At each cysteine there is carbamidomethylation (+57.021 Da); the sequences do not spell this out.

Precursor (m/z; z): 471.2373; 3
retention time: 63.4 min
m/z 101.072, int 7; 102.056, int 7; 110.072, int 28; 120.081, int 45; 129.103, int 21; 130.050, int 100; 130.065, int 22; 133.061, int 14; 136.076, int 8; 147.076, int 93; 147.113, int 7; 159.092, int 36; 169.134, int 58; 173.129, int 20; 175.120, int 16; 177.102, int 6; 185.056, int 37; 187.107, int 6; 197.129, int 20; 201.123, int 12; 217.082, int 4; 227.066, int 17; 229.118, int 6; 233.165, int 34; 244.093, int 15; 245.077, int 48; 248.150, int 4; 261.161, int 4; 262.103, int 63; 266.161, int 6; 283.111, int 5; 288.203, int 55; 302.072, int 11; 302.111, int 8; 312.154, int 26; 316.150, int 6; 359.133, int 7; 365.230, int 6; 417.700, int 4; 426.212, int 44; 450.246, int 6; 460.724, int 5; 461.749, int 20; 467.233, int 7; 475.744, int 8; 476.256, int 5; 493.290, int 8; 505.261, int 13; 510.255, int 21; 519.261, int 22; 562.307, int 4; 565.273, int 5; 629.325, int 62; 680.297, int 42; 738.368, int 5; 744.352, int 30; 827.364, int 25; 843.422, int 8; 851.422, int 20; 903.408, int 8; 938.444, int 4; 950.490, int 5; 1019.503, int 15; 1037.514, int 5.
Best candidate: HKVQWGDVSIDQ (confident)
Mods: none
Calculated mass: 1410.6892 Da
Precursor mass error: +0.6 ppm
Backbone bonds with an ion: 8 of 11
Precursor neutral mass: 1410.690 Da
Marked peaks:
  130.050 y(1)-NH3
  147.076 y(1)
  262.103 y(2)
  245.077 y(2)-NH3
  426.212 b(7)++
  159.092 immonium W
  110.072 immonium H
  519.261 b(9)++
  510.255 b(9)-H2O++
  173.129 int(SI-CO)
  851.422 b(7)
  244.093 y(2)-H2O
  1019.503 b(9)-H2O
  201.123 int(SI)
  493.290 b(4)
  475.744 b(8)++
  467.233 b(8)-NH3++
  101.072 immonium Q
  359.133 int(WGD)
  316.150 int(SID)
  266.161 b(2)
  365.230 b(3)
  229.118 int(ID)
  187.107 int(VS)
  1037.514 b(9)
  950.490 b(8)
  476.256 b(4)-NH3
  417.700 b(7)-NH3++
  248.150 b(2)-H2O

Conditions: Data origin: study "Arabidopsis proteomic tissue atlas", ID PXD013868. In terms of species, the sample is from Arabidopsis thaliana. The sample: strain: Columbia-0; genotype: wild type. Proteins were subjected to digestion with trypsin. For these measurements the instrument was Q Exactive HF and fragmentation was done by HCD.